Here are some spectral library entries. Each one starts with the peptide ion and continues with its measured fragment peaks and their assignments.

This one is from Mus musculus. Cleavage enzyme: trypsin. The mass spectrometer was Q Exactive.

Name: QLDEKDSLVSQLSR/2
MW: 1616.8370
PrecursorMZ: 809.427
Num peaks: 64
171.113 20
175.119 71 y1
196.145 90
197.129 99
214.155 118 a2
224.139 50 b2-H2O
225.124 65 b2-NH3
240.135 81
242.150 23 b2
245.077 72 internal DE
262.151 59 y2
284.197 60
337.150 45
339.167 117 b3-H2O
340.150 78 b3-NH3
355.162 39 internal DEK-H2O
357.177 21 b3
373.172 21 internal DEK
375.235 60 y3
440.214 21
468.210 55 b4-H2O
486.220 19 b4
497.284 103
503.294 45 y4
566.820 104 y10++
590.327 383 y5
596.304 73 b5-H2O
622.336 38 y11-H2O++
631.341 119 y11++
679.850 19 y12-H2O++
688.856 83 y12++
689.396 281 y6
693.318 22
694.307 21
711.333 42 b6-H2O
712.317 144 b6-NH3
732.367 19
745.399 23 y13++
782.912 19
791.414 67
791.911 114
799.346 25 b7-NH3
800.422 555 parent-H2O++
800.919 999 parent-NH3++
802.479 130 y7
872.501 19
884.438 21
889.511 556 y8
911.446 20 b8-H2O
986.524 22 y9-H2O
987.526 45
1004.538 664 y9
1008.488 21
1072.484 22
1132.632 222 y10
1171.554 69
1172.543 18
1179.081 17
1235.549 22
1243.662 23 y11-H2O
1261.676 147 y11
1358.692 17 y12-H2O
1376.705 279 y12
1459.198 17
Confidence in the match: 99%

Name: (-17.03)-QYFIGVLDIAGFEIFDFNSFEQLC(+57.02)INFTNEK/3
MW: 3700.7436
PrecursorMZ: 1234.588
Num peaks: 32
177.102 23
221.190 37
233.164 41
262.118 28 internal FN
270.179 27 internal IGV
277.118 58 internal FE
334.138 41 internal GFE
390.198 152 y3
405.175 29 internal FEQ
422.170 427 b3
491.243 170 y4
498.292 106
507.258 210 a4
518.259 44 internal FEQL
535.254 447 b4
565.280 33
592.276 999 b5
638.313 135 y5
647.339 32
663.349 58 a6
691.343 357 b6
728.353 36
752.356 432 y6
804.426 47 b7
865.441 145 y7
1025.467 306 y8
1138.554 137 y9
1249.589 40 y10-NH3
1266.616 124 y10
1395.654 92 y11
1396.657 93 y11 iso1
1629.744 52 y13
Confidence in the match: 99%

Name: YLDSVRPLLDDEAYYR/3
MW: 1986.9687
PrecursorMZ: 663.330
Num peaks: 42
136.076 825 Y immonium
173.128 18
175.119 126 y1
201.124 19
211.144 21 internal PL
242.186 165
249.160 622 a2
270.181 131
277.155 78 b2
305.508 21
321.155 73 y2-NH3
341.254 33
350.149 22
369.250 72
458.236 44 internal DSVR
501.248 35 y3
568.343 26
572.283 198 y4
603.311 90
691.343 28
701.326 224 y5
726.329 42
732.352 86
781.460 34
798.904 377 y13++
816.353 189 y6
845.440 225
847.414 42 y14-H2O++
847.910 111 y14-NH3++
856.418 999 y14++
896.483 142
912.959 168 y15++
913.461 269 y15++ iso1
931.377 136 y7
958.522 207
1011.512 108
1044.461 44 y8
1057.592 238
1140.551 40
1211.594 39
1254.598 220 y10
1256.595 34
Confidence in the match: 99%